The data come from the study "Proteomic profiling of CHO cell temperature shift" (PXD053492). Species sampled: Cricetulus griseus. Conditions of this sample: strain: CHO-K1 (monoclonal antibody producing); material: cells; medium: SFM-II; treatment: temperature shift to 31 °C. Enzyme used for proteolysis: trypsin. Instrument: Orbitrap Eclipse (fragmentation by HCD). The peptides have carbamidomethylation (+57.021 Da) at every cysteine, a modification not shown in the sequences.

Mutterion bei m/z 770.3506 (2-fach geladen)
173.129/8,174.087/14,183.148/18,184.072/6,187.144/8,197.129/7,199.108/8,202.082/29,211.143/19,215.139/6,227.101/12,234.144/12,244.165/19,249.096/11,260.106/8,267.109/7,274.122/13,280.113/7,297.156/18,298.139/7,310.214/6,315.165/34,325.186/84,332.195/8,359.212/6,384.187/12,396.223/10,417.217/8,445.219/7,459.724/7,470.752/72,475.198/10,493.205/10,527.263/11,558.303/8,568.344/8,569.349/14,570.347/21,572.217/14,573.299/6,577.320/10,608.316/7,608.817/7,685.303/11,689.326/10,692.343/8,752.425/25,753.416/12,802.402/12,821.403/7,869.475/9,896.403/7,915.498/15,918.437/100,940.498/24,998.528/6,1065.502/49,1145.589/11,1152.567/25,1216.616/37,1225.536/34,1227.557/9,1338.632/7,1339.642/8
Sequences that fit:
  NSLCFPEDTEISK: secure
Precursor mass error: -3.7 ppm; Bonds covered: 7 of 12; Protein: Rho-associated protein kinase (Rock2, A0A8C2MBP2); Location: 311-323; Protein's organism: Cricetulus griseus; Observed mass: 1538.687 Da
What each peak is:
174.09: a2
184.07: b2-H2O
202.08: b2
234.14: y2
297.16: b3-H2O
298.14: b3-NH3
315.17: b3
459.72: y8^2
475.20: b4
572.22: int. PEDTE
577.32: y5
685.30: int. PEDTEI
692.34: y6
918.44: y8
1065.50: y9
1225.54: y10
1338.63: y11
1339.64: y11+i